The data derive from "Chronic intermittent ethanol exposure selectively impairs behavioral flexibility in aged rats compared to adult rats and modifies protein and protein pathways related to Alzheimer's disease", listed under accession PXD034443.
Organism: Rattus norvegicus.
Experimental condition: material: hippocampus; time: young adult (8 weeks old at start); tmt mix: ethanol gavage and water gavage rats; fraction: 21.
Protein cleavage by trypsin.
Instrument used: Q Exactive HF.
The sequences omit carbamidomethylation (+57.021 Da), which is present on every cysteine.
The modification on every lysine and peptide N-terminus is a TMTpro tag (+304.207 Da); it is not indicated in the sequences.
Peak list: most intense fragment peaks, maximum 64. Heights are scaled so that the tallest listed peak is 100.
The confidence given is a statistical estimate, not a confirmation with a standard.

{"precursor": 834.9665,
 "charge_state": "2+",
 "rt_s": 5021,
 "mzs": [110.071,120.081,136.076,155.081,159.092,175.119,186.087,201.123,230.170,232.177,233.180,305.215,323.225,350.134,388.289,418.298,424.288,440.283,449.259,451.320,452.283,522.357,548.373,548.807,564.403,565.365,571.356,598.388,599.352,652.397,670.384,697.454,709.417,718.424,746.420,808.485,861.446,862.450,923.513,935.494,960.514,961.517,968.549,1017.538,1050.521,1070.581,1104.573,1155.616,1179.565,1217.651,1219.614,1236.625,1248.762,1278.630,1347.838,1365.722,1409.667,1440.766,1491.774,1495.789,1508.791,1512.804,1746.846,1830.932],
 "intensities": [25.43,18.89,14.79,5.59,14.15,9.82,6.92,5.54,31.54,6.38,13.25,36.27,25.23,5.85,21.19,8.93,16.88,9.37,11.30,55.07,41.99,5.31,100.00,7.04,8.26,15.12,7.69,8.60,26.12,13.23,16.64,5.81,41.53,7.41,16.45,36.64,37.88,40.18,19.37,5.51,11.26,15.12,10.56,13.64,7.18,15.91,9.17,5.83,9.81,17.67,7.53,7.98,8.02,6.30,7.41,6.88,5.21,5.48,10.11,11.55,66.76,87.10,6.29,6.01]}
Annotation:
| m/z | ion |
|---|---|
| 451.320 | y1+ |
| 565.365 | y2+ |
| 652.397 | y3+ |
| 709.417 | y4+ |
| 808.485 | y5+ |
| 923.513 | y6+ |
| 1070.581 | y7+ |
| 1217.651 | y8+ |
| 452.283 | b1+ |
| 599.352 | b2+ |
| 746.420 | b3+ |
| 861.446 | b4+ |
| 960.514 | b5+ |
| 1017.538 | b6+ |
| 1104.573 | b7+ |
| 424.288 | a1+ |
| 571.356 | a2+ |
| 718.424 | a3+ |
| 120.081 | immonium F |
| 305.215 | intact tag |
| 862.450 | b4+ isotope |
Match: FFFDVGSNK (99%)
Mods: only the fixed ones
Theoretical neutral mass: 1667.9168 Da
Precursor error: +1.0 ppm
Intensity explained: 43%
Backbone bonds with an ion: 8 of 8
Observed mass: 1667.918 Da
Order not shown by the fragments: none